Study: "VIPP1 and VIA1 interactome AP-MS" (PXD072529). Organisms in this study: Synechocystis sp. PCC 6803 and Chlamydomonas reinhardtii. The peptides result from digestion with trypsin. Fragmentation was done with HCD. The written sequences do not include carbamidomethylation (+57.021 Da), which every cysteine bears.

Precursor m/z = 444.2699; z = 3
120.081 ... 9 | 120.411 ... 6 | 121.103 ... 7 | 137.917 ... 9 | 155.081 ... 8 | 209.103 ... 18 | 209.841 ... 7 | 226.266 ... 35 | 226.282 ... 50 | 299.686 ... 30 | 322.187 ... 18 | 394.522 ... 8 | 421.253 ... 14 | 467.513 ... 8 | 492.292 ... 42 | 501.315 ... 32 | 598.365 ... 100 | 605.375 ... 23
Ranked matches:
* AHLVALQPGGVIR - 99%
Mods: none
Molecular formula: C60H103N19O15
Precursor mass error: -0.2 ppm
Matched intensity: 67%
Source protein: SAP domain-containing protein (CHLRE_15g635650v5, A0A0M5MUP5)
Taxon: Chlamydomonas reinhardtii
Observed mass: 1329.788 Da
Matched peaks: y5 at 501.32; y6 +P at 598.37; y6++ at 299.69; b2 +AH at 209.10; b3 +L at 322.19; b4 +V at 421.25; b5 +A at 492.29; b6 +L at 605.38; int PG at 155.08